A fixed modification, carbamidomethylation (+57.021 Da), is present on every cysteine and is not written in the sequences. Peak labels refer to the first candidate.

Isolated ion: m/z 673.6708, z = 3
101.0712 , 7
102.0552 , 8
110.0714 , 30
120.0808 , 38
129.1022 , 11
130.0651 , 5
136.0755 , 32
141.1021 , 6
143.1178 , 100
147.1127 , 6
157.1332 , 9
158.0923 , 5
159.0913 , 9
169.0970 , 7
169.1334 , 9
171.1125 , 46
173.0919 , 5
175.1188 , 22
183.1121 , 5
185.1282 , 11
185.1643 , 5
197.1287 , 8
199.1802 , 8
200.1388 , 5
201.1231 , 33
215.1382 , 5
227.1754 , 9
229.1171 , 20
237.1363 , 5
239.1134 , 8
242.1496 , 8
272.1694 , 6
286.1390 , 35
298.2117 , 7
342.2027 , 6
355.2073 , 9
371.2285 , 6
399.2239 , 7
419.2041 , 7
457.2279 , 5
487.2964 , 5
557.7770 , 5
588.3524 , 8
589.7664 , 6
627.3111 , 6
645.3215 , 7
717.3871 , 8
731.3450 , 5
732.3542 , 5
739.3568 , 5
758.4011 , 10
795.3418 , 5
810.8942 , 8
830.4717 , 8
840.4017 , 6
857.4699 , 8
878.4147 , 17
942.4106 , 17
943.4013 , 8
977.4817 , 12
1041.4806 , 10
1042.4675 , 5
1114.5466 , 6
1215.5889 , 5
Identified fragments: 110.07 [H immonium]; 120.08 [F immonium]; 143.12 [a2]; 158.09 [y1-NH3]; 171.11 [b2]; 175.12 [y1]; 197.13 [internal-IT-H2O]; 199.18 [internal-IL-CO]; 201.12 [internal-LD-CO]; 215.14 [internal-IT]; 227.18 [internal-IL]; 229.12 [internal-LD]; 237.14 [internal-HV]; 239.11 [internal-TH]; 272.17 [y2]; 286.14 [b3]; 342.20 [internal-LDI]; 355.21 [y3-CH4SO]; 371.23 [a4]; 399.22 [b4]; 419.20 [y3]; 457.23 [internal-DILD]; 557.78 [y9-CH4SO(2+)]; 589.77 [y9(2+)]; 731.35 [y6-CH4SO]; 795.34 [y6]; 810.89 [y13(2+)]; 878.41 [y7-CH4SO]; 942.41 [y7]; 977.48 [y8-CH4SO]; 1041.48 [y8]; 1114.55 [y9-CH4SO]; 1215.59 [y10-CH4SO]
Peptide matches: {"GLDILDITHVFNFDM(+15.99)PR": 0.99}
Mods: oxidation on M15
Monoisotopic mass: 2017.9931 Da
Backbone bonds with an ion: 10 of 16
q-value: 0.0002
Neutral mass: 2017.991 Da
Residues whose order the peaks leave open: G1-L2, L5-T8, N12-D14

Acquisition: Peptides were generated by digestion with trypsin. Spectra were acquired by HCD fragmentation; the instrument was Q Exactive HF.